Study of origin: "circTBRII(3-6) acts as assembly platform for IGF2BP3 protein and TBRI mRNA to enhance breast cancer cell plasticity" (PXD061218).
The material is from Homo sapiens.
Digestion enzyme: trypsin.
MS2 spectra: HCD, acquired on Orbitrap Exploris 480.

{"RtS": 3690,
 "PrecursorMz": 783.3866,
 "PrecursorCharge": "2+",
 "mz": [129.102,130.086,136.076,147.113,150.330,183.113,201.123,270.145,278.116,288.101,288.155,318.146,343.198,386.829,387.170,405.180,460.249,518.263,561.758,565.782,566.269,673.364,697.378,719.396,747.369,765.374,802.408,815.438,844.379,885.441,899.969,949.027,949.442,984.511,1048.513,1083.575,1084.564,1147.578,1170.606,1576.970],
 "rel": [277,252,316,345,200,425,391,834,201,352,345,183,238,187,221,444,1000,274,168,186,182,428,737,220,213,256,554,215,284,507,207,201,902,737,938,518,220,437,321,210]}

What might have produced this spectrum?
  ISSMVVM(+15.99)ENVGQQK 99%

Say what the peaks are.
y1-H2O (129.102) | y1-NH3 (130.086) | y1 (147.113) | b2-H2O (183.113) | b2 (201.123) | b3-H2O (270.145) | b3 (288.155) | int(SMV) (318.146) | int(SSMV) (405.180) | y4 (460.249) | b5 (518.263) | y10-NH3++ (565.782) | y6 (673.364) | y7 (802.408) | y8-CH4SO (885.441) | y8 (949.442) | y9-CH4SO (984.511) | y9 (1048.513) | y10-CH4SO (1083.575) | y10 (1147.578)